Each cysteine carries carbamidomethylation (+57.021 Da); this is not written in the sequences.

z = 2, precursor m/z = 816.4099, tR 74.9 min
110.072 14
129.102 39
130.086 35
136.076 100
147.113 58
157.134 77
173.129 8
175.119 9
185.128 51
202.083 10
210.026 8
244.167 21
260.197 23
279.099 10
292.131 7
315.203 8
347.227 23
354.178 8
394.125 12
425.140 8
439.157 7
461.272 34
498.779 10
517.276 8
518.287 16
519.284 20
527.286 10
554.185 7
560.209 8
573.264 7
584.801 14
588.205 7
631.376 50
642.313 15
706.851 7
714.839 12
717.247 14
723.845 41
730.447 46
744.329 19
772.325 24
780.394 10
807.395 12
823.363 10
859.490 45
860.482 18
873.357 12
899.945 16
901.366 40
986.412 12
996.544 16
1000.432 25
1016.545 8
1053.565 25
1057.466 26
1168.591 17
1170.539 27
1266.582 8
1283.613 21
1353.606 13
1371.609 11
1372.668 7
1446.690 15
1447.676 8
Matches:
  ALYDDGHEVGISSIR, highly likely, 90%
PTMs: none | Theoretical neutral mass: 1630.7951 Da | Precursor error: +6.2 ppm | Share of listed intensity explained: 37% | Protein match: NodB homology domain-containing protein (DPMN_078221, A0A9D3YQQ3)
Peak identities:
110.072 14 imm H
129.102 39 unknown
130.086 35 unknown
136.076 100 imm Y
147.113 58 unknown
157.134 77 a2
173.129 8 unknown
175.119 9 y1
185.128 51 b2
202.083 10 unknown
210.026 8 unknown
244.167 21 unknown
260.197 23 unknown
279.099 10 unknown
292.131 7 unknown
315.203 8 unknown
347.227 23 unknown
354.178 8 unknown
394.125 12 internal YDD
425.140 8 internal DDGH
439.157 7 internal DGHE
461.272 34 unknown
498.779 10 unknown
517.276 8 unknown
518.287 16 unknown
519.284 20 unknown
527.286 10 unknown
554.185 7 unknown
560.209 8 unknown
573.264 7 unknown
584.801 14 unknown
588.205 7 unknown
631.376 50 unknown
642.313 15 unknown
706.851 7 unknown
714.839 12 unknown
717.247 14 unknown
723.845 41 unknown
730.447 46 unknown
744.329 19 a7
772.325 24 b7
780.394 10 unknown
807.395 12 precursor-H2O^2+
823.363 10 unknown
859.490 45 unknown
860.482 18 y8
873.357 12 unknown
899.945 16 unknown
901.366 40 b8
986.412 12 unknown
996.544 16 unknown
1000.432 25 b9
1016.545 8 unknown
1053.565 25 unknown
1057.466 26 b10
1168.591 17 unknown
1170.539 27 b11
1266.582 8 unknown
1283.613 21 unknown
1353.606 13 unknown
1371.609 11 unknown
1372.668 7 unknown
1446.690 15 unknown
1447.676 8 y13

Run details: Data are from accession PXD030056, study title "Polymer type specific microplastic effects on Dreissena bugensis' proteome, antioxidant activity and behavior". Sample from Dreissena rostriformis bugensis. Enzyme: trypsin. The instrument in this experiment was Q Exactive HF-X.